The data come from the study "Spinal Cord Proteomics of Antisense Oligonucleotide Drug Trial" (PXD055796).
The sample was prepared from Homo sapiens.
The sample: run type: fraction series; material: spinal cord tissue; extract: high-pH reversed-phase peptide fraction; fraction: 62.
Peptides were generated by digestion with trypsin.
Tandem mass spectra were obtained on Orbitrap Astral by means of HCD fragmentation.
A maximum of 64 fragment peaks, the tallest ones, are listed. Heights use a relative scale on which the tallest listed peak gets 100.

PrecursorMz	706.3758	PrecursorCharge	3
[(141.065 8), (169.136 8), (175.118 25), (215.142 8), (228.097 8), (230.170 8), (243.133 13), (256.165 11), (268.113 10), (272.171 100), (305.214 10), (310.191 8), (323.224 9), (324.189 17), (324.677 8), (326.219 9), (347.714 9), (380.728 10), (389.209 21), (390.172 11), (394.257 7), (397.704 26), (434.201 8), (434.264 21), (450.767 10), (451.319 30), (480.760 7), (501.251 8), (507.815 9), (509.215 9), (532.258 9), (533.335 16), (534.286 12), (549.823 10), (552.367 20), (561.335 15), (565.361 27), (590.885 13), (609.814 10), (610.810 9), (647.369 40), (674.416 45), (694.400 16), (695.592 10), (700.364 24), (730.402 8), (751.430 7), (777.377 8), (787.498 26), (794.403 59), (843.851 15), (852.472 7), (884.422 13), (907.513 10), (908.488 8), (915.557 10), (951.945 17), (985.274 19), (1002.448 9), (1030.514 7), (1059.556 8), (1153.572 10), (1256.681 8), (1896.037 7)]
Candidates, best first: {"(tmtpro)-AGQLIQTVSAVDQDDPR": "very likely"}
Cleavages seen: 7 of 16 | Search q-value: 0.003 | Protein match: Cadherin-20 (CDH20, Q9HBT6) | Taxon: Homo sapiens | Measured neutral mass: 2116.106 Da | Order not fixed by the main ion series: A1-Q3, T7-V8, S9-D15
Fragment matches: 175.118 = y(1), 272.171 = y(2), 305.214 = cleaved tag, 533.335 = a(3), 561.335 = b(3), 674.416 = b(4), 787.498 = b(5), 915.557 = b(6), 1002.448 = y(9)